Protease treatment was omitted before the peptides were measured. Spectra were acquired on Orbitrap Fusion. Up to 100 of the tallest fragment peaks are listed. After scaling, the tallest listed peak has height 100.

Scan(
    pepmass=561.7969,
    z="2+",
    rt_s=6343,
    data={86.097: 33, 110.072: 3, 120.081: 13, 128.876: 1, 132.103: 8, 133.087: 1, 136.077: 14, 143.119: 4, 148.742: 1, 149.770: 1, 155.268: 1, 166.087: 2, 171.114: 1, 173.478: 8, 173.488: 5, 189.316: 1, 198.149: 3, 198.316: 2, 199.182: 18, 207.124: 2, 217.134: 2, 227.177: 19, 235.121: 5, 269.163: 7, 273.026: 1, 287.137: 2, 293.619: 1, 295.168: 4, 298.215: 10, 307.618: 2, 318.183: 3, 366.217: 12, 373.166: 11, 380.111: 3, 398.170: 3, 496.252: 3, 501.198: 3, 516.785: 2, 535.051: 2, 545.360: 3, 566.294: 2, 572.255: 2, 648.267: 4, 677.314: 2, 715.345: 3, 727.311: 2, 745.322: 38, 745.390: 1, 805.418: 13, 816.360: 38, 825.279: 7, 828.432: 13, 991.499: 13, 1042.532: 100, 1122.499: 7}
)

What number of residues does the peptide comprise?
Residues: 10.

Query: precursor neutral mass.
1121.579 Da, where the mass equals 2 times (m/z − 1.00728).

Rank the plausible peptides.
GIFPDGQLYI (prob. 99%)

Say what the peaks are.
86.097 -> immonium L/I | 120.081 -> immonium F | 132.103 -> y1 | 136.077 -> immonium Y | 143.119 -> a2 | 171.114 -> b2 | 295.168 -> y2 | 318.183 -> b3 | 398.170 -> int. PDGQ | 715.345 -> b7 | 805.418 -> y7 | 828.432 -> b8 | 991.499 -> b9

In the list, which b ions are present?
b2, b3, b7, b8 and b9.